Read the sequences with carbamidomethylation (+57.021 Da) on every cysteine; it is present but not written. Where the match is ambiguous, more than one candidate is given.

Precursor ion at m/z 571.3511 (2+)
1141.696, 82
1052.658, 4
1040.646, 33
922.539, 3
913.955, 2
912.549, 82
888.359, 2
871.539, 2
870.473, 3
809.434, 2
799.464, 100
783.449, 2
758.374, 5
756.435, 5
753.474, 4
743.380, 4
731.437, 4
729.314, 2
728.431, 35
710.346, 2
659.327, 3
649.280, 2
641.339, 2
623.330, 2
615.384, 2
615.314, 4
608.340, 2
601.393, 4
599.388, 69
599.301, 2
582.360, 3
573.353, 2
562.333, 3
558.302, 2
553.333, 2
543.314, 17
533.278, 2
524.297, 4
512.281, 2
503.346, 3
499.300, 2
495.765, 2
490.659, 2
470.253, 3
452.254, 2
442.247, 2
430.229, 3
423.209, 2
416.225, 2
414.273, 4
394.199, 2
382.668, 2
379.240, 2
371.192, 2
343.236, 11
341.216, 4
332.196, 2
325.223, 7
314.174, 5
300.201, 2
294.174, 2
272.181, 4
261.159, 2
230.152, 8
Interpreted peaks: y5 (599.388) | y5++ (300.201) | y6 (728.431) | y7 (799.464) | y8 (912.549) | y9 (1040.646) | b2 (230.152) | b3 (343.236) | b4 (414.273) | b5 (543.314) | y5-NH3 (582.360) | b3-H2O (325.223) | b6-NH3 (623.330) | precursor (1141.696) | int. LAE (314.174)
Suggested sequence: TKLAEPLTLR
How sure: 99%
Could also be: none
Elemental formula: C51H92N14O15
Precursor error: +0.9 ppm
Explained intensity: 79%
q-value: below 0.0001
Source protein: Iron complex outermembrane recepter protein (SAMN05444388_101631, A0A1M5H058)
Species: Flavobacterium johnsoniae
Measured neutral mass: 1140.688 Da
Residues whose order the peaks leave open: P6-R10

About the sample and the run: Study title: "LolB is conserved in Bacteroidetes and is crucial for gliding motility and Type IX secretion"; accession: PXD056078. The sample was prepared from Flavobacterium johnsoniae. Digest: trypsin. These spectra were measured on timsTOF Pro.